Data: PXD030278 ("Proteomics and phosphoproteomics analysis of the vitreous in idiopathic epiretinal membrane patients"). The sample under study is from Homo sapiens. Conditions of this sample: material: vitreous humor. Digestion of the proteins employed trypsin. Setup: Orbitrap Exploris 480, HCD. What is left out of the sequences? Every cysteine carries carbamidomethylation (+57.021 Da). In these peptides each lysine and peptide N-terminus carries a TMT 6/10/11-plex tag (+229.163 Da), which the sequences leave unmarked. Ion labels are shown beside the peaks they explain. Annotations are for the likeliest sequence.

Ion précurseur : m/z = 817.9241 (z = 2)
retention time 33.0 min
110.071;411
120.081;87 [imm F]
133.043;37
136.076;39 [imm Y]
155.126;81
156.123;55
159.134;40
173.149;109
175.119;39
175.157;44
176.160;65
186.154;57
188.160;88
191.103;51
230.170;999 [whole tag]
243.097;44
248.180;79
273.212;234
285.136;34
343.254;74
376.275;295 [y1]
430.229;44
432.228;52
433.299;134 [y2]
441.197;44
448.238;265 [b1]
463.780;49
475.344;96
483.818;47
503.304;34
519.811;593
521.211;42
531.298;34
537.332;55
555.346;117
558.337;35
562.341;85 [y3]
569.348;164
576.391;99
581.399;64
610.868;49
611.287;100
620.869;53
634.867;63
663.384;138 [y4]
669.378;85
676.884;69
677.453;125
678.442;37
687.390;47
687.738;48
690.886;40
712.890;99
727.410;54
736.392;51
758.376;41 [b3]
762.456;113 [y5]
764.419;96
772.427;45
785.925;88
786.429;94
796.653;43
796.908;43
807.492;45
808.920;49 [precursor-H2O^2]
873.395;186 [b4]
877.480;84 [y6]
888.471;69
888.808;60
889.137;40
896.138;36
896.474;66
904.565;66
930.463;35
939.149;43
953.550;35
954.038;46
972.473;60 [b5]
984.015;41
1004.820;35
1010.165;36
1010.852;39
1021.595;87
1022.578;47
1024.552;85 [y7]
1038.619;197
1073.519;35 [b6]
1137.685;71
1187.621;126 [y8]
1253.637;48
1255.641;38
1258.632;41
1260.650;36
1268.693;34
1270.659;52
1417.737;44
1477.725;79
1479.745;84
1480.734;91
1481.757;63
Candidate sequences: {"W[Dioxidation]YFDVTEGK": "90%"}
PTMs: dioxidation on W1
Formula: C71[13C]8H113N13[15N]2O22
Calculated monoisotopic mass: 1633.8394 Da
Intensity explained: 31%
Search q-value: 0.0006
Taxon: Homo sapiens
Measured neutral mass: 1633.834 Da